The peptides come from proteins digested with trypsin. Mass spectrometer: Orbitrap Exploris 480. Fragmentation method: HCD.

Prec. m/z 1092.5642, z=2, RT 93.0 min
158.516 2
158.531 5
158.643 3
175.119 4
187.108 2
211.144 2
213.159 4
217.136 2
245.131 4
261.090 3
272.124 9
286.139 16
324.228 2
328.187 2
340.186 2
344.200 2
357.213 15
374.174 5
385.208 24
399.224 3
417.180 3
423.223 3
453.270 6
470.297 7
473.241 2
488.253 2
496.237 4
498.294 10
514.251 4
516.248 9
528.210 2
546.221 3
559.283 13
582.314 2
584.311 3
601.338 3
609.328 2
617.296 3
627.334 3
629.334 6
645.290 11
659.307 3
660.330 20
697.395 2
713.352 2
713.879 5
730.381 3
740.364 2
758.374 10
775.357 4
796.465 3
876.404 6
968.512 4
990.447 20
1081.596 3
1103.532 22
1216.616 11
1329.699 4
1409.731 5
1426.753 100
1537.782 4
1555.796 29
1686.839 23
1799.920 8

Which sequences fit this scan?
* IGDVLMEPLLLNTDTPSAER	99%

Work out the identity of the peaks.
y13 (1426.753); y14 (1555.796); b4 (385.208); y15 (1686.839); y10 (1103.532); y6 (660.330); y9 (990.447); b3 (286.139); a4 (357.213); y5 (559.283); y11 (1216.616); b7 (758.374); b5 (498.294); internal GDV (272.124); y16 (1799.920); a5 (470.297); y8 (876.404); internal EPLL (453.270); b6 (629.334); y13++ (713.879); y13-NH3 (1409.731); internal LME (374.174); y7 (775.357); y14-H2O (1537.782); y12 (1329.699); internal LM (245.131); internal VL (213.159); b9 (968.512); y1 (175.119); internal ME (261.090); a6 (601.338); a7 (730.381); b10 (1081.596); internal EPL (340.186); internal LM-CO (217.136); internal VLM (344.200); internal VLME (473.241); internal PLL (324.228); internal PL (211.144); b7-H2O (740.364); internal DVL (328.187)

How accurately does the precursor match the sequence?
m/z calculated: 1092.5645. Resulting error: -0.2 ppm.

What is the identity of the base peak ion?
The peak at m/z 1426.753 is assigned to y13, which represents the last 13 residues (PLLLNTDTPSAER), charge 1+.